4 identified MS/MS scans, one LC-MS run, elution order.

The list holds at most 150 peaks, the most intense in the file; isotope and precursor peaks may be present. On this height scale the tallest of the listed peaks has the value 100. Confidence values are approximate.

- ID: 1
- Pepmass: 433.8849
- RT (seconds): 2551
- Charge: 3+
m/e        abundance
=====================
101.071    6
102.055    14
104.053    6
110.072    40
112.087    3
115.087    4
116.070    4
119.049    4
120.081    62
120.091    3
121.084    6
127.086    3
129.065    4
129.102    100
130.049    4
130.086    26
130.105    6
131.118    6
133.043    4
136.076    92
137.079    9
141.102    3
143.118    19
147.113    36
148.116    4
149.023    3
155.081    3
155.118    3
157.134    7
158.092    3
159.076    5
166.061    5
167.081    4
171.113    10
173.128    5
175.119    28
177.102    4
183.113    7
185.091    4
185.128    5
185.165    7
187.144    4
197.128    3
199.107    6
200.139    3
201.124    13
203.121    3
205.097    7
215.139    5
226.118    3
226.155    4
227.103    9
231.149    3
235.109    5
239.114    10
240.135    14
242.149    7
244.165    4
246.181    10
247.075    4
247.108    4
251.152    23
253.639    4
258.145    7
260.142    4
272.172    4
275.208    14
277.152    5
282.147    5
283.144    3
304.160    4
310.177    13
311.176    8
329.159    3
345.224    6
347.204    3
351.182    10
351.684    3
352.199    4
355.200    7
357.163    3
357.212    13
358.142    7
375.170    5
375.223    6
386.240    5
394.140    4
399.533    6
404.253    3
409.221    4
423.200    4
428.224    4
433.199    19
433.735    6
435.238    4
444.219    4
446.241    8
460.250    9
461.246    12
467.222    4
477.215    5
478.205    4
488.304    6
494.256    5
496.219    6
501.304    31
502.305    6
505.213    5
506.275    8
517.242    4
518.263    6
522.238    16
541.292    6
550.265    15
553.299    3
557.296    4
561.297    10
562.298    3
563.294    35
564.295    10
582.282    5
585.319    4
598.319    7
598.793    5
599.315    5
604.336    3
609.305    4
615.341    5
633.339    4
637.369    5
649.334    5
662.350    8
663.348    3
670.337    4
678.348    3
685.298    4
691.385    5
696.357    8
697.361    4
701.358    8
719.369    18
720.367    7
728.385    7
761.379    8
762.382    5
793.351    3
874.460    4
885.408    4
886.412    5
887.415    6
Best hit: KMDFYNPEKK (99%)
Molecular formula: C59H90N14O17S; Calculated monoisotopic mass: 1298.6329 Da; Mass error: -0.0 ppm
Fragment matches:
| m/z | ion |
|---|---|
| 102.055 | immonium E |
| 104.053 | immonium M |
| 120.081 | immonium F |
| 121.084 | immonium F M+1 |
| 129.102 | y1-H2O |
| 130.086 | y1-NH3 |
| 130.105 | y1-H2O M+1 |
| 136.076 | immonium Y |
| 137.079 | immonium Y M+1 |
| 147.113 | y1 |
| 148.116 | y1 M+1 |
| 242.149 | y4-H2O²⁺ |
| 251.152 | y4²⁺ |
| 260.142 | b2 |
| 275.208 | y2 |
| 355.200 | int PEK |
| 357.163 | b3-H2O |
| 358.142 | b3-NH3 |
| 375.170 | b3 |
| 386.240 | y3-H2O |
| 394.140 | int MDF |
| 404.253 | y3 |
| 501.304 | y4 |
| 502.305 | y4 M+1 |
| 505.213 | b4-NH3 |
| 522.238 | b4 |
| 598.319 | y5-NH3 |
| 615.341 | y5 |
| 685.298 | b5 |
| 761.379 | y6-NH3 |
| 762.382 | y6-NH3 M+1 |
Looks chimeric with: HTGAELKGPFSR/3 at m/z 433.90, with y1 175.119, b2 239.114, y3 409.221, y4 506.275, y5 563.294, y6 691.385

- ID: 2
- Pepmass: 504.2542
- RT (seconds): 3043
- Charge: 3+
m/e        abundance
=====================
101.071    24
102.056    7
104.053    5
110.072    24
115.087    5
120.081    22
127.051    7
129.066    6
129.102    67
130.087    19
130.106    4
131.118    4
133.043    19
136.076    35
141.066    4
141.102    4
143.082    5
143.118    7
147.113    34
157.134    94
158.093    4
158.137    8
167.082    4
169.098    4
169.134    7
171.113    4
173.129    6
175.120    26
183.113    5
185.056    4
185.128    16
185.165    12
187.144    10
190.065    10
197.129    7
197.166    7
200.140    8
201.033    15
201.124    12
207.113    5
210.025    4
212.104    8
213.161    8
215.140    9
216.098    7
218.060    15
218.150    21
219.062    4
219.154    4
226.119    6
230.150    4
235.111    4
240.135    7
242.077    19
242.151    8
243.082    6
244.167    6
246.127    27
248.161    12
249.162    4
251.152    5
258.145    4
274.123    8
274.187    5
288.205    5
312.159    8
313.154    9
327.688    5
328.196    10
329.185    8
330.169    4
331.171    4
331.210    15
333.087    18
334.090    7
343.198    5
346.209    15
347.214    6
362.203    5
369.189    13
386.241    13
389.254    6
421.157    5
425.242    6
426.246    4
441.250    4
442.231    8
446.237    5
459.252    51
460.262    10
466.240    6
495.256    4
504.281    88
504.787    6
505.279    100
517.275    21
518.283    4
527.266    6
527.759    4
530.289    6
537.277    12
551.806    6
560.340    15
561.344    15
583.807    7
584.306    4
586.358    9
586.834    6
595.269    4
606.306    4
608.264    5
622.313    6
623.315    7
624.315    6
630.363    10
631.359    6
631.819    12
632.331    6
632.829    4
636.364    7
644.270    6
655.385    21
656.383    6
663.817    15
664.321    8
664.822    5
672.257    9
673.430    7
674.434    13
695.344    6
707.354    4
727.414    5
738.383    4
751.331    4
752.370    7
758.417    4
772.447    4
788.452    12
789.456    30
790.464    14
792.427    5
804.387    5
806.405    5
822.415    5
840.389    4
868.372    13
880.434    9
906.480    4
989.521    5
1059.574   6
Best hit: AIC(cam)IM(ox)NHPVPNTK (99%)
Molecular formula: C64H107N19O19S2; Calculated monoisotopic mass: 1509.7432 Da; Mass error: -1.6 ppm
Fragment matches:
| m/z | ion |
|---|---|
| 104.053 | immonium M |
| 110.072 | immonium H |
| 129.102 | y1-H2O |
| 130.087 | y1-NH3 |
| 130.106 | y1-H2O M+1 |
| 133.043 | immonium C(cam) |
| 147.113 | y1 |
| 157.134 | a2 |
| 158.137 | a2 M+1 |
| 185.128 | b2 |
| 230.150 | y2-H2O |
| 248.161 | y2 |
| 328.196 | y6²⁺ |
| 362.203 | y3 |
| 421.157 | int C(cam)IM(ox) |
| 441.250 | y4-H2O |
| 442.231 | y4-NH3 |
| 459.252 | y4 |
| 527.266 | y9²⁺ |
| 551.806 | y10-CH4SO²⁺ |
| 583.807 | y10²⁺ |
| 584.306 | y10²⁺ M+1 |
| 631.819 | y11-CH4SO²⁺ |
| 655.385 | y6 |
| 656.383 | y6 M+1 |
| 663.817 | y11²⁺ |
| 664.321 | y11²⁺ M+1 |
| 664.822 | y11²⁺ M+2 |
| 792.427 | y7 |
| 906.480 | y8 |
| 989.521 | y9-CH4SO |

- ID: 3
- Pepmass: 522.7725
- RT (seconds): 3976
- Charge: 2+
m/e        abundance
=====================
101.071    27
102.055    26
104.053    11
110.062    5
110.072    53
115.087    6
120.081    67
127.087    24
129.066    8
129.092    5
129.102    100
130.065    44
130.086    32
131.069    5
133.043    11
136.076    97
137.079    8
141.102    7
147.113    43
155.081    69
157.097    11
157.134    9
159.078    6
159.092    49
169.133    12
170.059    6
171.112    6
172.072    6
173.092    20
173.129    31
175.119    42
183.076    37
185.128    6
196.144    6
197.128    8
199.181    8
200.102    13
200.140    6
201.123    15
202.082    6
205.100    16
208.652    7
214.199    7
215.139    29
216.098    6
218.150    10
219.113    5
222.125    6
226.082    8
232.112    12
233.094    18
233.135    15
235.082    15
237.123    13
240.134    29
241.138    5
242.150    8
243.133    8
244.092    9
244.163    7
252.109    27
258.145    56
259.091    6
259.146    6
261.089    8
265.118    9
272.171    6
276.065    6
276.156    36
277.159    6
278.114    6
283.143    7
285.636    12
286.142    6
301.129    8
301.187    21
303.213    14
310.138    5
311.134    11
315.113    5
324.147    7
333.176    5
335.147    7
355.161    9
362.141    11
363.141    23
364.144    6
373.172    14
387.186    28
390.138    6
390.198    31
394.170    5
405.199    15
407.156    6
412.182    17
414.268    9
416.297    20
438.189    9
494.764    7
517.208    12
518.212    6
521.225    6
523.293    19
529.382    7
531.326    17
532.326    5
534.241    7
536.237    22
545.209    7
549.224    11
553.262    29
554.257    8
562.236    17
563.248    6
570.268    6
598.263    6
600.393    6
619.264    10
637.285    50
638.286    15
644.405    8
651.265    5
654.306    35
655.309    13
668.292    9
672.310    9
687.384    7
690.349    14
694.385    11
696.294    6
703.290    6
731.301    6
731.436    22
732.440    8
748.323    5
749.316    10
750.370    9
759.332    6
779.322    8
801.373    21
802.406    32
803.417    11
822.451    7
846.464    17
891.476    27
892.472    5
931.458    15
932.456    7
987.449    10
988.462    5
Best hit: LEDC(cam)IIGPK (90%)
Molecular formula: C45H77N11O15S; Calculated monoisotopic mass: 1043.5321 Da; Mass error: -1.6 ppm
Fragment matches:
| m/z | ion |
|---|---|
| 102.055 | immonium E |
| 129.102 | y1-H2O |
| 130.086 | y1-NH3 |
| 133.043 | immonium C(cam) |
| 147.113 | y1 |
| 215.139 | a2 |
| 243.133 | b2 |
| 244.163 | y2 |
| 301.187 | y3 |
| 414.268 | y4 |
| 687.384 | y6 |
| 801.373 | b7 |
| 802.406 | y7 |
| 931.458 | y8 |
| 932.456 | y8 M+1 |

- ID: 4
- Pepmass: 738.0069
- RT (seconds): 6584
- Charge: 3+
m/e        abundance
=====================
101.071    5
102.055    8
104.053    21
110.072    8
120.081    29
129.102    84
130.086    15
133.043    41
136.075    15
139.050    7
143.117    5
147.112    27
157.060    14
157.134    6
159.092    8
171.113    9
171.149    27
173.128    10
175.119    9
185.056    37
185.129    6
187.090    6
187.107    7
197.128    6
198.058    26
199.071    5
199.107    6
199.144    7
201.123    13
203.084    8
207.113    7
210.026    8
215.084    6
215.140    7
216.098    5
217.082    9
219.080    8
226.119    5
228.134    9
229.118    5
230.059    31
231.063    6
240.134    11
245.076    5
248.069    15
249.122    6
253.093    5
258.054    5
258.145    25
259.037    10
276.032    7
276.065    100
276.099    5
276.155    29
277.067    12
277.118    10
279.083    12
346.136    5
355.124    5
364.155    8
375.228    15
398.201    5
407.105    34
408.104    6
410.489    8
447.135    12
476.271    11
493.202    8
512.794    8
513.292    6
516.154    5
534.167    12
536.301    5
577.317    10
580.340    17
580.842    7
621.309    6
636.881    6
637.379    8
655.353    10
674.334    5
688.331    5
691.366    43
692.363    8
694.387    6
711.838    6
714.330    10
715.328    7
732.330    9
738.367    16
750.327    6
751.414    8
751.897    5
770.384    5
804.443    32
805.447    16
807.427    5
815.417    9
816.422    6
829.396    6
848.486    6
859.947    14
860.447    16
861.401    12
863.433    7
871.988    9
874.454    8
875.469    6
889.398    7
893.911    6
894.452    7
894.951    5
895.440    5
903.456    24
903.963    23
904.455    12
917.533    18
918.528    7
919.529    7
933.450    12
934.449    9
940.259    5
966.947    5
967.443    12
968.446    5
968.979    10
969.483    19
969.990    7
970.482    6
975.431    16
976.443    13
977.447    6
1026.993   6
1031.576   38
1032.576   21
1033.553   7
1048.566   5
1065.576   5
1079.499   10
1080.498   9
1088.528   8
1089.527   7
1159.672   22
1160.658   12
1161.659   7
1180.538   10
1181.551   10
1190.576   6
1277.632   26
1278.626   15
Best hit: C(cam)DMSSEDDIKNLINTTVEK (99%)
Molecular formula: C89H150N24O37S2; Calculated monoisotopic mass: 2211.0035 Da; Mass error: -2.1 ppm
Fragment matches:
| m/z | ion |
|---|---|
| 102.055 | immonium E |
| 104.053 | immonium M |
| 129.102 | y1-H2O |
| 130.086 | y1-NH3 |
| 133.043 | a1 |
| 147.112 | y1 |
| 173.128 | int TV-CO |
| 199.071 | int SE-H2O |
| 201.123 | int TV |
| 216.098 | int NT |
| 217.082 | int SE |
| 219.080 | int MS |
| 228.134 | int NL |
| 229.118 | int DI |
| 231.063 | int DD |
| 245.076 | int ED |
| 248.069 | a2 |
| 258.054 | b2-H2O |
| 258.145 | y2-H2O |
| 276.065 | b2 |
| 276.155 | y2 |
| 277.067 | b2 M+1 |
| 375.228 | y3 |
| 407.105 | b3 |
| 408.104 | b3 M+1 |
| 447.135 | int SEDD |
| 476.271 | y4 |
| 577.317 | y5 |
| 580.340 | y10²⁺ |
| 580.842 | y10²⁺ M+1 |
| 636.881 | y11²⁺ |
| 637.379 | y11²⁺ M+1 |
| 674.334 | y6-NH3 |
| 691.366 | y6 |
| 692.363 | y6 M+1 |
| 694.387 | y12²⁺ |
| 732.330 | prec-NH3³⁺ |
| 751.897 | y13²⁺ |
| 804.443 | y7 |
| 805.447 | y7 M+1 |
| 807.427 | y14-H2O²⁺ |
| 859.947 | y15²⁺ |
| 860.447 | y15²⁺ M+1 |
| 894.452 | y16-H2O²⁺ |
| 894.951 | y16-H2O²⁺ M+1 |
| 903.456 | y16²⁺ |
| 903.963 | y16²⁺ M+1 |
| 917.533 | y8 |
| 918.528 | y8 M+1 |
| 919.529 | y8 M+2 |
| 940.259 | b8 |
| 968.979 | y17²⁺ |
| 969.483 | y17²⁺ M+1 |
| 969.990 | y17²⁺ M+2 |
| 1031.576 | y9 |
| 1032.576 | y9 M+1 |
| 1159.672 | y10 |

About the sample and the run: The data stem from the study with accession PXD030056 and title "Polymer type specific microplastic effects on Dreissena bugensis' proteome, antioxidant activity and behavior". Organism: Dreissena rostriformis bugensis. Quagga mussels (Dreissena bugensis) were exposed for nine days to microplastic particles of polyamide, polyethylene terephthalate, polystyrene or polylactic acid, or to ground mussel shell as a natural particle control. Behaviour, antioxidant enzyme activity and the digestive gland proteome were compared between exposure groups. Experimental condition: material: digestive gland. Digestion enzyme: trypsin. Acquisition instrument: Q Exactive HF-X.